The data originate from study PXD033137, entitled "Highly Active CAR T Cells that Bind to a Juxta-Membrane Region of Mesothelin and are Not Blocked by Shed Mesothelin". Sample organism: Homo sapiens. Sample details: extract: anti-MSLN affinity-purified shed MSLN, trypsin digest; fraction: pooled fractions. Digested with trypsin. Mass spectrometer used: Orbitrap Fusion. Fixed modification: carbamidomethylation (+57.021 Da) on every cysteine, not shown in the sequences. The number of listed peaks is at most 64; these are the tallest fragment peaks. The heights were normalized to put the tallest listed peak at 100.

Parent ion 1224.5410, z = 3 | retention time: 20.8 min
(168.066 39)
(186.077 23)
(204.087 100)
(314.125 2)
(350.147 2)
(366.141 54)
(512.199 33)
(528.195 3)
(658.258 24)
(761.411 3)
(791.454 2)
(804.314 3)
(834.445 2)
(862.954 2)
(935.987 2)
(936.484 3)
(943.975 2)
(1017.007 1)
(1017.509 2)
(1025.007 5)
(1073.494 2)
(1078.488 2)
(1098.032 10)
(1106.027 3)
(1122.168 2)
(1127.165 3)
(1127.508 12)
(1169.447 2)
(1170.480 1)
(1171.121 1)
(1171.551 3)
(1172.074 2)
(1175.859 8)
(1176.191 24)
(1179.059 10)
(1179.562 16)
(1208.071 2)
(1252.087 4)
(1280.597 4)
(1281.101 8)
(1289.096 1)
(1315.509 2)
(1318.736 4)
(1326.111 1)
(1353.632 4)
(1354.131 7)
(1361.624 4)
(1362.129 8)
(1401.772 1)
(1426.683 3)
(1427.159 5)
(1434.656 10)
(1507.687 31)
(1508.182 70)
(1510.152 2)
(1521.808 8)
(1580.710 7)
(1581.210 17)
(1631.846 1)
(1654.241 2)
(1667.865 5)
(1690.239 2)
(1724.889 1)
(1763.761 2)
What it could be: no peptide assigned